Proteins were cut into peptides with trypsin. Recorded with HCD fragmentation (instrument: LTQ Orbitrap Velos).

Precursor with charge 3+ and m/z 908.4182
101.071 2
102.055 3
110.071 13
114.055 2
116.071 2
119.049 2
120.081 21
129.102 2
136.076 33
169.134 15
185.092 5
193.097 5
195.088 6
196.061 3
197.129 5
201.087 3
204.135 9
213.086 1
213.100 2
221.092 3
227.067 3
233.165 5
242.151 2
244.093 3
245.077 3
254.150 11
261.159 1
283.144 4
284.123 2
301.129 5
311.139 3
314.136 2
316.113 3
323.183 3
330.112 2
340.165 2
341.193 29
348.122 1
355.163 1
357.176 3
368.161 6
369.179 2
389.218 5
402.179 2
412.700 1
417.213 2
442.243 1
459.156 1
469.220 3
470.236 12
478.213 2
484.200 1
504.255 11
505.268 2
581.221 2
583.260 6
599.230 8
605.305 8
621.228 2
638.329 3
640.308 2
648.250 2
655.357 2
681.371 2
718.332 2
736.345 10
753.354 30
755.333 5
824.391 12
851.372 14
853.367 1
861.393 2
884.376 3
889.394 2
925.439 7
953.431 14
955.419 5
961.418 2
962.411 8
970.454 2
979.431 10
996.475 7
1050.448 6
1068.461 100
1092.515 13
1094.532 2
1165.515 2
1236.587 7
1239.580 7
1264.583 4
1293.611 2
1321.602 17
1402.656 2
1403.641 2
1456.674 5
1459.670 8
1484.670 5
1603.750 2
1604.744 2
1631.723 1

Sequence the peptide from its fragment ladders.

For precursor m/z 908.4182 and charge 3+: neutral mass 2722.233 Da.

For the y series, read from the C-terminus and start from water plus a proton (19.018):
y2 204.135: +185.117 = possibly G + K (order not shown)
y3 341.193: +137.058 = H
y4 504.255: +163.062 = Y
y5 605.305: +101.050 = T
y6 736.345: +131.040 = M
y7 851.372: +115.027 = D
y8 979.431: +128.059 = Q
y9 1092.515: +113.084 = L/I
y10 1239.580: +147.065 = F
y11 1402.656: +163.076 = Y
y12 1459.670: +57.014 = G
From: last y ion; to: whole peptide (MH+); difference: 1263.57 = a gap, not read here

b series, N-terminal end first, starting from the mass of a proton (1.007):
b1 114.055: +113.048 = A with the terminal +42.01
b2 185.092: +71.037 = A
b3 314.136: +129.044 = E
b4 470.236: +156.100 = R
b6 638.329: +168.093 = possibly A + P (order not shown)
b7 753.354: +115.025 = D
b8 824.391: +71.037 = A
b9 953.431: +129.040 = E
b10 1068.461: +115.030 = D
b11 1165.515: +97.054 = P
b12 1264.583: +99.068 = V
b13 1321.602: +57.019 = G
b14 1484.670: +163.068 = Y
b15 1631.723: +147.053 = F

These steps get as far as [+42.0106]-AAER{168.093}DAEDPVGYFLQDMTYH{185.117}, leaving the gaps open. L is written for L/I.

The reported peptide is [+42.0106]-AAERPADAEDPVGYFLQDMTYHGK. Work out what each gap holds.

168.093 = PA (calculated 168.090)
185.117 = GK (calculated 185.116)
Its calculated mass is 2722.233 Da, and the precursor gives 2722.233.

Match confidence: 99%
Annotation:
101.071	Q immonium
102.055	E immonium
110.071	H immonium
114.055	b1
120.081	F immonium
129.102	y1-H2O
136.076	Y immonium
169.134	int. PV-CO
185.092	b2
193.097	int. GY-CO
195.088	int. HG
197.129	int. PV
201.087	int. AE
204.135	y2
213.086	int. DP
221.092	int. GY
227.067	int. ED-H2O
233.165	int. FL-CO
242.151	int. LQ
244.093	int. QD
245.077	int. ED
254.150	int. PVG
261.159	int. FL
283.144	int. YF-CO
284.123	int. PAD
301.129	int. YH
311.139	int. YF
314.136	b3
316.113	int. DAE
323.183	y3-H2O
330.112	int. DMT-H2O
341.193	y3
348.122	int. DMT
355.163	int. PADA
357.176	int. LQD
368.161	int. GYF
369.179	int. DPVG
389.218	int. FLQ
402.179	int. TYH
412.700	b8(2+)
417.213	int. PVGY
442.243	a4
470.236	b4
504.255	y4
583.260	b11(2+)
599.230	int. PADAED
605.305	y5
638.329	b6
718.332	y6-H2O
736.345	y6
753.354	b7
824.391	b8
851.372	y7
925.439	a9
953.431	b9
961.418	y8-H2O
962.411	y8-NH3
979.431	y8
1050.448	b10-H2O
1068.461	b10
1092.515	y9
1165.515	b11
1236.587	a12
1239.580	y10
1264.583	b12
1293.611	a13
1321.602	b13
1402.656	y11
1456.674	a14
1459.670	y12
1484.670	b14
1603.750	a15
1604.744	a15 iso1
1631.723	b15